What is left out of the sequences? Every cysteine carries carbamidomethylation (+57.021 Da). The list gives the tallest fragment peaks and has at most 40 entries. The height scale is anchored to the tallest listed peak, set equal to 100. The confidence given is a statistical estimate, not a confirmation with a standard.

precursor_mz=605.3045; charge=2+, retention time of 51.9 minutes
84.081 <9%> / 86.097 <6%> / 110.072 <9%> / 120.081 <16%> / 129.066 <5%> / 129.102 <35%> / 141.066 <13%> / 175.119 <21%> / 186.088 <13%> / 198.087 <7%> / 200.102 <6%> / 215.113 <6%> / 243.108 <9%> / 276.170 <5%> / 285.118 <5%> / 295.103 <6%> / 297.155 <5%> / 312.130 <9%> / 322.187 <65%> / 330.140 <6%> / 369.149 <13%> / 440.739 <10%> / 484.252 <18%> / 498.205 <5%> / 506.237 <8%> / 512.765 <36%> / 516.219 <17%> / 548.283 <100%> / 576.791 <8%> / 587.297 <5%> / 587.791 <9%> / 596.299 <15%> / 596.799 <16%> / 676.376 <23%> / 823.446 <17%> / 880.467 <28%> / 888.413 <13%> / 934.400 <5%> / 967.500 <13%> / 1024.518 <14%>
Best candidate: GGAGSGFKPEFR - firm, 99%
Chemical formula: C54H80N16O16 | Residues whose order the peaks leave open: G2-A3, P9-E10
What each peak is:
- 175.12: y1 +R
- 322.19: y2 +F
- 548.28: y4 +PE
- 676.38: y5 +K
- 823.45: y6 +F
- 880.47: y7 +G
- 440.74: y7^2+
- 967.50: y8 +S
- 484.25: y8^2+
- 1024.52: y9 +G
- 512.77: y9^2+
- 576.79: y11^2+ +GA
- 186.09: b3 +GGA
- 243.11: b4 +G
- 330.14: b5 +S
- 888.41: b10
- 312.13: b5-H2O
- 369.15: b6-H2O
- 516.22: b7-H2O
- 215.11: a4
- 596.30: prec-H2O^2+
- 596.80: prec-NH3^2+
- 129.07: internal GA
- 276.17: internal FK
- 84.08: imm. K-NH3
- 120.08: imm. F

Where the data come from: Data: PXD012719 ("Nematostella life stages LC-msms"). Biological source: Nematostella vectensis. The digestion used trypsin. Recorded with HCD fragmentation (instrument: Q Exactive).